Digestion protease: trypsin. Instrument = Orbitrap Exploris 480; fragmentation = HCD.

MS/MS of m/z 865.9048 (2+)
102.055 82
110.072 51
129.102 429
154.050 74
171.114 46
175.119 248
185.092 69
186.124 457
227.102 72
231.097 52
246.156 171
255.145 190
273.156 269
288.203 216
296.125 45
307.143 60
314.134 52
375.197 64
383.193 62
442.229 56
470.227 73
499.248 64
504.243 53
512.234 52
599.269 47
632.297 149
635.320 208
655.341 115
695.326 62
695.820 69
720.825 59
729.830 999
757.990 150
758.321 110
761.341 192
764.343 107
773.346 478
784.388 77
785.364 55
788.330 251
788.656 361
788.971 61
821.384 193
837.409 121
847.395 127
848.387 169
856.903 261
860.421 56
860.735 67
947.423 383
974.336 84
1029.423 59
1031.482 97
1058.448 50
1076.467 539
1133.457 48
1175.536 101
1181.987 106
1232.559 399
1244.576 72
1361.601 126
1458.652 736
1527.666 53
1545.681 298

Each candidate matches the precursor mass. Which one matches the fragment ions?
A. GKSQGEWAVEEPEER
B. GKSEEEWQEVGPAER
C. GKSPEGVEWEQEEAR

Candidate C: GKSPEGVEWEQEEAR.

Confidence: 99%
Fragment assignments:
mz,ion
175.12,y(1)
246.16,y(2)
375.20,y(3)
504.24,y(4)
632.30,y(5)
761.34,y(6)
947.42,y(7)
1076.47,y(8)
1175.54,y(9)
1232.56,y(10)
1361.60,y(11)
1458.65,y(12)
729.83,y(12)^2+
1545.68,y(13)
773.35,y(13)^2+
186.12,b(2)
273.16,b(3)
499.25,b(5)
655.34,b(7)
784.39,b(8)
1058.45,y(8)-H2O
720.83,y(12)-H2O^2+
1527.67,y(13)-H2O
764.34,y(13)-H2O^2+
255.15,b(3)-H2O
856.90,prec-H2O^2+
185.09,int. SP
227.10,int. PE
296.13,int. SPE-H2O
314.13,int. SPE
383.19,int. PEGV
442.23,int. KSPE
512.23,int. PEGVE
102.06,Imm-E